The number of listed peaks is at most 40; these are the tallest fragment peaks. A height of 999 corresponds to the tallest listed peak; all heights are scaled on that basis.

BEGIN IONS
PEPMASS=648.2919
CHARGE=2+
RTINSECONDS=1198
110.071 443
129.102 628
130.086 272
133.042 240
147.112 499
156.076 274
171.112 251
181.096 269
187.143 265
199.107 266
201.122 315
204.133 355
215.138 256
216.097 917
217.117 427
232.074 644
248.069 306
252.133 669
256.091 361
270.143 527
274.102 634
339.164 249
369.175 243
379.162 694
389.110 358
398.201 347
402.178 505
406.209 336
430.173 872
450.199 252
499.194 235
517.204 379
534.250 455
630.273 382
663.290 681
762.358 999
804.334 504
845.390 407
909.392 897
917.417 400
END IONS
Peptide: GDTLM(ox)VETNDGK (prob. 99%)
Mods: oxidation on M5 | Calculated monoisotopic mass: 1294.5711 Da | Precursor mass error: -1.4 ppm | Share of listed intensity explained: 36% | Cleavages seen: 7 of 11 | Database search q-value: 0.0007 | Measured neutral mass: 1294.569 Da | Order not shown by the fragments: G1-T3, T8-D10
Matched peaks:
mz,ion
762.358,y7
909.392,y8
663.290,y6
274.102,b3
129.102,y1-H2O
147.112,y1
534.250,y5
845.390,y8-CH4SO
256.091,b3-H2O
204.133,y2
130.086,y1-NH3
369.175,b4-H2O

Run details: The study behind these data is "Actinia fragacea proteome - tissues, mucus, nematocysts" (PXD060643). This one is from Actinia fragacea. Recorded for this sample: extract: SDT buffer protein extract, trypsin digest. enzyme=trypsin. MS/MS acquired on Q Exactive HF.